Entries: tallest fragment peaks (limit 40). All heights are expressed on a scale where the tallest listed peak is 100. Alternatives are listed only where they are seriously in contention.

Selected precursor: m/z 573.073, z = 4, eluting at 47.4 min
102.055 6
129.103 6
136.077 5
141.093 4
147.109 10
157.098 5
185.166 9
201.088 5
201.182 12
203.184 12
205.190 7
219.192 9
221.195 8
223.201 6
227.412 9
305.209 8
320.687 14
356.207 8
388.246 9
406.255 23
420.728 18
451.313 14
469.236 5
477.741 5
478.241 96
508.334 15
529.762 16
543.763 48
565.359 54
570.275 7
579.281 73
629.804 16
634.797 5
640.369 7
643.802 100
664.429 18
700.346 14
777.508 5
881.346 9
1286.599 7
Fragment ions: [(451.313, "y(1)"), (508.334, "y(2)"), (565.359, "y(3)"), (664.429, "y(4)"), (777.508, "y(5)"), (406.255, "b(1)"), (640.369, "b(3)"), (320.687, "b(3)++"), (356.207, "b(4)++"), (420.728, "b(5)++"), (478.241, "b(6)++"), (543.763, "b(7)++"), (579.281, "b(8)++"), (1286.599, "b(9)"), (643.802, "b(9)++"), (700.346, "b(10)++"), (469.236, "b(6)-H2O++"), (570.275, "b(8)-H2O++"), (634.797, "b(9)-H2O++"), (129.103, "internal VG-CO"), (157.098, "internal VG"), (201.088, "internal AE"), (102.055, "imm. E"), (305.209, "tag ion")]
Best hit: [iTRAQ8plex]-TPHAEDMAELIIVGGK[iTRAQ8plex], near certain
PTMs: an iTRAQ 8-plex tag on the N-terminus and an iTRAQ 8-plex tag on K16 | Share of listed intensity explained: 79% | Order not shown by the fragments: P2-H3

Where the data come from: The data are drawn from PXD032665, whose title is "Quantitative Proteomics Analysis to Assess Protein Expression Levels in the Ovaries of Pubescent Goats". Organism(s): Capra hircus. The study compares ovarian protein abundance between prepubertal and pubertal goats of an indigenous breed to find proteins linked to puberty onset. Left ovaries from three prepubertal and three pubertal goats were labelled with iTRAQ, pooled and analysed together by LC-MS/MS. The protein sample was treated with trypsin for digestion. The mass spectrometer used for acquisition was Q Exactive HF.